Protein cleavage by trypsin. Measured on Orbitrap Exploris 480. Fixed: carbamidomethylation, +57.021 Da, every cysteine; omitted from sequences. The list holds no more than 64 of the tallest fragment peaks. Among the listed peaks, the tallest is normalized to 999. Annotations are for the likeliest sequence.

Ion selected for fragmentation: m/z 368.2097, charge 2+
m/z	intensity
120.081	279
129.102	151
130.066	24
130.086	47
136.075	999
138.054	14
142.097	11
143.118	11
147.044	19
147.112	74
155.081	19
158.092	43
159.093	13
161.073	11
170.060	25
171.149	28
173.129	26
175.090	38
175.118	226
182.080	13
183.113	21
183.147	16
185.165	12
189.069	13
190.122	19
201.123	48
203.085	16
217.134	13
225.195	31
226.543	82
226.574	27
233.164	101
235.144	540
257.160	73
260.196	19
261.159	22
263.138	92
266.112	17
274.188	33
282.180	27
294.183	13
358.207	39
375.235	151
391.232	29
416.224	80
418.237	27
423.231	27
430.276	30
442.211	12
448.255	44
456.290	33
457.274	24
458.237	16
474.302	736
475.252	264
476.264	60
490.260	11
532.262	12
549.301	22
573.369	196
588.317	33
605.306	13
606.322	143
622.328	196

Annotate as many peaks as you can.
175.118 y1, 274.188 y2, 418.237 y4, 622.328 y6, 261.159 b2, 158.092 y1-17, 257.160 y2-17, 458.237 y5-17, 605.306 y6-17, 233.164 a2, 120.081 imm. F

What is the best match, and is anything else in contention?
IFGGSVR (98%)